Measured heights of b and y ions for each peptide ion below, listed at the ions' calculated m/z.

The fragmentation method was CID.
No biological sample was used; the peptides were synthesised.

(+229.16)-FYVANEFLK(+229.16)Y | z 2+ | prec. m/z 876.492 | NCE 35
377.239	17	b(1)
539.339	17	y(2)
540.302	36	b(2)
557.311	2	y(7)²⁺
606.845	1	y(8)²⁺
639.370	26	b(3)
652.423	10	y(3)
688.377	87	y(9)²⁺
710.407	18	b(4)
785.955	100	b(9)²⁺
799.492	27	y(4)
824.450	12	b(5)
928.534	9	y(5)
953.493	22	b(6)
1042.577	19	y(6)
1100.561	14	b(7)
1113.614	40	y(7)
1212.683	21	y(8)
1213.646	22	b(8)
1375.746	17	y(9)

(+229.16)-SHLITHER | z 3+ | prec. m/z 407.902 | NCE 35
175.119	13	y(1)
221.114	7	y(3)²⁺
227.634	9	b(2)²⁺
271.638	10	y(4)²⁺
284.176	48	b(3)²⁺
304.162	7	y(2)
317.202	2	b(1)
328.180	19	y(5)²⁺
340.718	30	b(4)²⁺
384.722	30	y(6)²⁺
391.242	54	b(5)²⁺
441.220	22	y(3)
453.251	4	y(7)²⁺
454.261	70	b(2)
459.772	5	b(6)²⁺
524.293	27	b(7)²⁺
542.268	100	y(4)
567.345	51	b(3)
655.352	36	y(5)
680.429	6	b(4)
768.436	2	y(6)
781.477	1	b(5)

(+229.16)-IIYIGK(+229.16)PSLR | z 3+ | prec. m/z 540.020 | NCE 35
175.119	13	y(1)
188.121	2	y(3)²⁺
288.203	3	y(2)
343.254	23	b(1)
415.276	8	y(5)²⁺
443.787	12	y(6)²⁺
456.338	27	b(2)
472.288	23	y(4)
500.329	10	y(7)²⁺
573.886	82	b(6)²⁺
581.861	35	y(8)²⁺
619.402	23	b(3)
622.413	2	b(7)²⁺
638.403	60	y(9)²⁺
665.929	45	b(8)²⁺
722.471	58	b(9)²⁺
732.486	100	b(4)
789.507	3	b(5)
829.546	2	y(5)
886.567	12	y(6)
999.651	3	y(7)
1162.715	2	y(8)

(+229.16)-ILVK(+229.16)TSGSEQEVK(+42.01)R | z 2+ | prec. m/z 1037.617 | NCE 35
343.254	30	b(1)
345.224	8	y(2)
444.293	22	y(3)
456.338	40	b(2)
459.238	1	y(7)²⁺
555.407	38	b(3)
573.336	10	y(4)
622.903	1	b(8)²⁺
687.424	8	b(9)²⁺
701.394	51	y(5)
751.453	18	b(10)²⁺
760.418	18	y(11)²⁺
809.952	17	y(12)²⁺
815.974	55	b(11)²⁺
830.437	10	y(6)
865.509	41	b(12)²⁺
866.494	100	y(13)²⁺
912.665	77	b(4)
917.469	18	y(7)
950.561	70	b(13)²⁺
974.490	78	y(8)
1013.712	34	b(5)
1061.522	54	y(9)
1100.744	23	b(6)
1157.766	14	b(7)
1162.570	85	y(10)
1244.798	8	b(8)
1373.840	50	b(9)
1501.899	16	b(10)
1519.828	54	y(11)
1618.896	31	y(12)
1630.942	32	b(11)
1730.010	15	b(12)
1731.980	47	y(13)
1900.116	29	b(13)

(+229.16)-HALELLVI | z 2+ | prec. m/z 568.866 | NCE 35
231.170	5	y(2)
340.700	1	b(4)²⁺
397.242	23	b(5)²⁺
453.784	100	b(6)²⁺
503.318	96	b(7)²⁺
551.350	2	b(3)
680.393	2	b(4)
793.477	7	b(5)
906.561	19	b(6)
1005.629	1	b(7)

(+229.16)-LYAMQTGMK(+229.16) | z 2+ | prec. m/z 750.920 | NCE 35
333.196	2	y(4)²⁺
343.254	69	b(1)
376.276	96	y(1)
462.746	8	y(6)²⁺
506.318	67	b(2)
507.316	27	y(2)
564.338	73	y(3)
577.355	78	b(3)
579.796	12	y(8)²⁺
665.385	94	y(4)
708.395	100	b(4)
793.444	41	y(5)
836.454	65	b(5)
924.484	80	y(6)
937.501	31	b(6)
994.523	22	b(7)
995.522	76	y(7)
1125.563	47	b(8)
1158.585	96	y(8)

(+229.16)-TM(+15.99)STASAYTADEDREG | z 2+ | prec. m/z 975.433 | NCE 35
331.218	4	b(1)
361.183	52	y(3)
476.210	34	y(4)
478.253	5	b(2)
563.736	1	y(10)²⁺
565.285	3	b(3)
605.253	100	y(5)
607.252	3	y(11)²⁺
642.771	1	y(12)²⁺
666.333	10	b(4)
720.279	15	y(6)
736.810	1	y(14)²⁺
737.370	12	b(5)
791.317	11	y(7)
810.328	4	y(15)²⁺
824.402	11	b(6)
873.396	23	b(14)²⁺
892.364	25	y(8)
895.439	26	b(7)
937.917	42	b(15)²⁺
1055.428	21	y(9)
1058.503	16	b(8)
1126.465	15	y(10)
1159.550	14	b(9)
1213.497	25	y(11)
1230.587	8	b(10)
1284.534	14	y(12)
1345.614	73	b(11)
1385.582	12	y(13)
1472.614	14	y(14)
1474.657	16	b(12)
1589.684	55	b(13)
1619.649	7	y(15)

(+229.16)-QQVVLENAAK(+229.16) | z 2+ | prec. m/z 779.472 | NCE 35
358.229	39	b(1)
376.276	43	y(1)
447.313	31	y(2)
486.287	63	b(2)
487.298	10	y(7)²⁺
518.350	25	y(3)
585.356	87	b(3)
600.861	2	y(9)²⁺
632.393	69	y(4)
684.424	100	b(4)
761.435	78	y(5)
797.508	40	b(5)
874.520	92	y(6)
926.551	60	b(6)
973.588	88	y(7)
1040.594	23	b(7)
1072.656	40	y(8)
1111.631	34	b(8)
1182.668	34	b(9)
1200.715	51	y(9)

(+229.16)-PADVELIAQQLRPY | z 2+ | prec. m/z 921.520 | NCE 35
279.134	2	y(2)
398.260	9	b(2)
435.235	3	y(3)
513.287	79	b(3)
548.319	5	y(4)
612.355	13	b(4)
615.846	1	y(10)²⁺
665.380	1	y(11)²⁺
676.378	8	y(5)
722.893	4	y(12)²⁺
741.398	32	b(5)
758.412	8	y(13)²⁺
782.456	100	b(12)²⁺
804.436	11	y(6)
830.983	5	b(13)²⁺
854.482	29	b(6)
875.473	28	y(7)
967.566	27	b(7)
988.557	13	y(8)
1038.603	14	b(8)
1101.641	19	y(9)
1166.662	9	b(9)
1230.684	16	y(10)
1294.720	5	b(10)
1329.753	60	y(11)
1407.804	5	b(11)
1444.779	7	y(12)
1515.817	2	y(13)
1563.906	1	b(12)